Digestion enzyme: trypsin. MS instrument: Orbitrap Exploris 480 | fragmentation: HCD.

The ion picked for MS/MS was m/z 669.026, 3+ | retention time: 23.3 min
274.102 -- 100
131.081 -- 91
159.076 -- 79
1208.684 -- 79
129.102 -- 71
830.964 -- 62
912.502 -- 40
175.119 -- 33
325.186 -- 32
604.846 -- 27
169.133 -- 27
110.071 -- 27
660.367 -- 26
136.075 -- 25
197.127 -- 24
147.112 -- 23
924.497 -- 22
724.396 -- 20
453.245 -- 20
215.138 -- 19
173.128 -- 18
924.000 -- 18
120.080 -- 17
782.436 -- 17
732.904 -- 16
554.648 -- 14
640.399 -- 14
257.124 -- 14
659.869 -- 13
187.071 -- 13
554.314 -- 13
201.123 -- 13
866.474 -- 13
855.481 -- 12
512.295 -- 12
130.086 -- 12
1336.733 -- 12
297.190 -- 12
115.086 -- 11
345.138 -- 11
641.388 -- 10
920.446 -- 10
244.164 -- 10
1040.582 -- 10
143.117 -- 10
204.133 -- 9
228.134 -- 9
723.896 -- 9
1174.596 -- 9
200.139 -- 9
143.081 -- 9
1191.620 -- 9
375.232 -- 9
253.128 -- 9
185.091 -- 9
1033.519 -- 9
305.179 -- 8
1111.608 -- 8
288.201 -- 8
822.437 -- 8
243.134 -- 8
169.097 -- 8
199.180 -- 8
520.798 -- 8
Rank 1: SADAPVQQPAKGPFVHSLR
Chance of being right: 0.99
Other contenders: none
Monoisotopic mass: 2004.0541 Da
Matched intensity: 73%
Annotation: 110.071 -> Imm-H; 120.080 -> Imm-F; 131.081 -> a2; 159.076 -> b2; 169.097 -> int AP; 169.133 -> int PV-CO; 173.128 -> int SL-CO; 175.119 -> y1; 187.071 -> int AD; 197.127 -> int PV; 200.139 -> int AK; 201.123 -> int SL; 228.134 -> int VQ; 257.124 -> int QQ; 274.102 -> b3; 288.201 -> y2; 297.190 -> int PAK; 325.186 -> int PVQ; 345.138 -> b4; 375.232 -> y3; 453.245 -> int PVQQ; 512.295 -> y4; 520.798 -> y9(2+); 604.846 -> y11(2+); 659.869 -> y12-H2O(2+); 660.367 -> y12-NH3(2+); 723.896 -> y13-H2O(2+); 724.396 -> y13-NH3(2+); 732.904 -> y13(2+); 782.436 -> y14(2+); 830.964 -> y15(2+); 855.481 -> y7; 866.474 -> y16(2+); 912.502 -> y8; 924.000 -> y17(2+); 924.497 -> y17(2+) iso1; 1208.684 -> y11; 1336.733 -> y12